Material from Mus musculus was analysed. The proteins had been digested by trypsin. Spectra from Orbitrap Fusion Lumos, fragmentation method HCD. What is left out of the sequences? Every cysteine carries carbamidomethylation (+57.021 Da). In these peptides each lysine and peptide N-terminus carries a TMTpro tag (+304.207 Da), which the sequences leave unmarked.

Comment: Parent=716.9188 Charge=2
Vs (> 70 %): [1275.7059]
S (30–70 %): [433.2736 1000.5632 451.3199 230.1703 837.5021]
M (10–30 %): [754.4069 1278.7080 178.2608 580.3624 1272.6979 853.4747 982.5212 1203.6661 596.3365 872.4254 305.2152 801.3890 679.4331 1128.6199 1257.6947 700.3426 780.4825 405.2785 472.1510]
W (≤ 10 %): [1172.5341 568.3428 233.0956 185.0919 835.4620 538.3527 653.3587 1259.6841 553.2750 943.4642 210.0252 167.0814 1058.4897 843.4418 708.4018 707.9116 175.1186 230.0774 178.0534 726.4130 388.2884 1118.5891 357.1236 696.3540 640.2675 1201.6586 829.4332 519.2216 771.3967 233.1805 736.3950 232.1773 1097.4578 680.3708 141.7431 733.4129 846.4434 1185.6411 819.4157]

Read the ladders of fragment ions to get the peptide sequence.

The 2+ precursor ion, m/z 716.9188, has neutral mass 1431.823 Da.

y series (read from the C-terminus; start 19.018, water plus a proton):
y1 451.3199: +432.3021 = K(+304.21)
y2 580.3624: +129.0425 = E
y3 679.4331: +99.0707 = V
y4 780.4825: +101.0494 = T
y5 837.5021: +57.0196 = G
y6 1000.5632: +163.0611 = Y
Final y -> MH+: 432.27 = Q with the terminal +304.21

b series, read from the N-terminus, starting from a proton (1.007):
b1 433.2736: +432.2663 = Q with the terminal +304.21
b2 596.3365: +163.0629 = Y
b3 653.3587: +57.0222 = G
b4 754.4069: +101.0482 = T
b5 853.4747: +99.0678 = V
b6 982.5212: +129.0465 = E
The whole peptide (MH+ - H2O) lies 432.30 above the last b ion, matching K(+304.21)

Sequence matched: QYGTVEK (theoretical mass 1431.822 Da).

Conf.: high
Peak identities: 433.2736 -> b1; 1000.5632 -> y6; 451.3199 -> y1; 837.5021 -> y5; 754.4069 -> b4; 580.3624 -> y2; 853.4747 -> b5; 982.5212 -> b6; 596.3365 -> b2; 305.2152 -> intact tag; 679.4331 -> y3; 780.4825 -> y4; 405.2785 -> a1; 568.3428 -> a2; 835.4620 -> b5-H2O; 653.3587 -> b3; 708.4018 -> p-NH3²⁺; 707.9116 -> p-H2O²⁺; 726.4130 -> a4; 736.3950 -> b4-H2O